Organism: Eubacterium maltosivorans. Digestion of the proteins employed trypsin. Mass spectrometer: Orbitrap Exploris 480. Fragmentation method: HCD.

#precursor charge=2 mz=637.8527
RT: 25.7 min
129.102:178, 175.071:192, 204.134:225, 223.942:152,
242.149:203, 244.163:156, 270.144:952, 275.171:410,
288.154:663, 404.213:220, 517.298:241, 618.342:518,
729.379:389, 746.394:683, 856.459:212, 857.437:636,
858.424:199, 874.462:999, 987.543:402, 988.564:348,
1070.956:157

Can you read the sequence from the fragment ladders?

Taking the precursor at m/z 637.8527 with its charge of 2+, we get a neutral mass of 1273.691 Da.

y-ion series, C-terminus onward, starting at 19.018 (water plus a proton):
y2 204.134: +185.116 = maybe G + K; order not shown
y3 275.171: +71.037 = A
y4 404.213: +129.042 = E
y5 517.298: +113.085 = L/I
y6 618.342: +101.044 = T
y7 746.394: +128.052 = Q
y8 874.462: +128.068 = Q
y9 987.543: +113.081 = L/I
Step from the last y ion to MH+: 287.16 = maybe M + R; order not shown

b series read N-terminus first; origin at a proton (1.007):
b2 175.071: +174.064 = maybe A + C, or S + S; order not shown
b3 288.154: +113.083 = L/I

So far the sequence reads [174.064]LLQQTLEA[185.116], with masses in place of the unread parts. Mass does not tell L from I, so L stands for either.

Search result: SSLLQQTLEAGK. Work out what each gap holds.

174.064: SS, 174.064 by calculation
185.116: GK, 185.116 by calculation
Peptide mass: 1273.688 Da (calculated).

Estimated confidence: confident
Fragment assignments:
| m/z | ion |
|---|---|
| 129.102 | y1-H2O+ |
| 175.071 | b2+ |
| 204.134 | y2+ |
| 242.149 | internal LQ |
| 270.144 | b3-H2O+ |
| 275.171 | y3+ |
| 288.154 | b3+ |
| 404.213 | y4+ |
| 517.298 | y5+ |
| 618.342 | y6+ |
| 729.379 | y7-NH3+ |
| 746.394 | y7+ |
| 856.459 | y8-H2O+ |
| 857.437 | y8-NH3+ |
| 874.462 | y8+ |
| 987.543 | y9+ |